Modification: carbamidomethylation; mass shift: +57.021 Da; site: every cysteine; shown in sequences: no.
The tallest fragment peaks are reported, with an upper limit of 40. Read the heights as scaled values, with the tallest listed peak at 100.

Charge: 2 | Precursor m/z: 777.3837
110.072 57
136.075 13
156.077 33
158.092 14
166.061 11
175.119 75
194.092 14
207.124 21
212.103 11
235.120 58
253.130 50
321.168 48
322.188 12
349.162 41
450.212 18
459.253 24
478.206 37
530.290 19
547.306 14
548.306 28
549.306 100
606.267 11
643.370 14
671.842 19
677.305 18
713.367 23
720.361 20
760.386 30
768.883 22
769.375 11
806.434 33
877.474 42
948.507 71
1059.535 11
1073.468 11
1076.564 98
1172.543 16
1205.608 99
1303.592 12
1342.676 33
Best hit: GGPHEQAAYLAHFR (confident)
PTMs: none; Formula: C70H100N22O19; Monoisotopic mass: 1552.7535 Da; Bond coverage: 12 of 13; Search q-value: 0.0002; From protein: Proline iminopeptidase (pip, A0ABY3Z9L5); Location: 103-116
Peak identities: 1205.608 -> y10 | 1076.564 -> y9 | 175.119 -> y1 | 948.507 -> y8 | 235.120 -> int PH | 110.072 -> immonium H | 321.168 -> a4 | 877.474 -> y7 | 349.162 -> b4 | 478.206 -> b5 | 1342.676 -> y11 | 806.434 -> y6 | 459.253 -> y3 | 768.883 -> p-NH3^2 | 207.124 -> int PH-CO | 720.361 -> y12^2 | 671.842 -> y11^2 | 530.290 -> y4 | 677.305 -> b7 | 450.212 -> a5 | 643.370 -> y5 | 194.092 -> b3-H2O | 158.092 -> y1-NH3 | 136.075 -> immonium Y | 322.188 -> y2 | 212.103 -> b3 | 606.267 -> b6 | 1059.535 -> y9-NH3

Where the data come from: Origin (species): Streptomyces rimosus subsp. rimosus. Sample details: material: cells. Digested with trypsin. The instrument in this experiment was Q Exactive HF. The software merged each recognised isotope cluster into one peak at charge 1.